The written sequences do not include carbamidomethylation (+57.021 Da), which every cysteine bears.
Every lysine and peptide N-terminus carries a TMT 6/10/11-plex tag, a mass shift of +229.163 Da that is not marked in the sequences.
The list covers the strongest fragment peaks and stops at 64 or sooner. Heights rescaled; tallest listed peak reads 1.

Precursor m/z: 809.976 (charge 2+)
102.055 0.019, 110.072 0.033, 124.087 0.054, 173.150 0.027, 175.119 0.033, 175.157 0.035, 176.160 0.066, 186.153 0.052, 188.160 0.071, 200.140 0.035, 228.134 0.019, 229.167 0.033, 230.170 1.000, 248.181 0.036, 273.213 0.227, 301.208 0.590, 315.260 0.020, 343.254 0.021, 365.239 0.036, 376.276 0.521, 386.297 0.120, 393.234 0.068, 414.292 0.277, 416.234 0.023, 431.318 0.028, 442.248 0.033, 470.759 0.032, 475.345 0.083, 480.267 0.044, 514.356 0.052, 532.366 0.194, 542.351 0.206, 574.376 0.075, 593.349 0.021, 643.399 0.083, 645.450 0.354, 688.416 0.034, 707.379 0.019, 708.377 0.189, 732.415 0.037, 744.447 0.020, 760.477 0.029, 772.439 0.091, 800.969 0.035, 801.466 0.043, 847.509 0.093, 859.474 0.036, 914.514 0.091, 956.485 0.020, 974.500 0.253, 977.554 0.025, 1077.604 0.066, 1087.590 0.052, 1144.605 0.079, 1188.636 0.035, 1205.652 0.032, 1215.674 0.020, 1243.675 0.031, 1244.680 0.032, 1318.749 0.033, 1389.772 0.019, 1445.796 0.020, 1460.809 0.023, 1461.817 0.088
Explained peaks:
y1: 376.276
y2: 475.345
y3: 532.366
y4: 645.450
y5: 760.477
y6: 847.509
y8: 1077.604
y9: 1205.652
y10: 1318.749
b1: 301.208
b2: 414.292
b3: 542.351
b4: 643.399
b5: 772.439
b6: 859.474
b7: 974.500
b8: 1087.590
b9: 1144.605
b10: 1243.675
y7-NH3++: 480.267
y9-NH3: 1188.636
b7-H2O: 956.485
a1: 273.213
a2: 386.297
a3: 514.356
a5: 744.447
a10: 1215.674
parent-H2O++: 800.969
parent-NH3++: 801.466
E immonium: 102.055
cleaved tag: 230.170
b10 M+1: 1244.680
Proposed sequence: AIQTESDLGVK
Confidence: high, 99%
Theoretical neutral mass: 1617.9343 Da
Intensity explained: 77%
Taxon: Mus musculus
Observed mass: 1617.937 Da

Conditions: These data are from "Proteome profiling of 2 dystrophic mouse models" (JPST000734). Taxonomy: Mus musculus. Recorded for this sample: strain: C57BL/6 background; material: tibialis anterior muscle; health: mixed: healthy and Duchenne muscular dystrophy models; time: 16 weeks of age; multiplexed genotypes: wild type, mdx, mdx52 (3 mice each); fraction: IEF fraction 43. Proteins were cut into peptides with trypsin. Mass spectrometer Q Exactive, fragmentation HCD.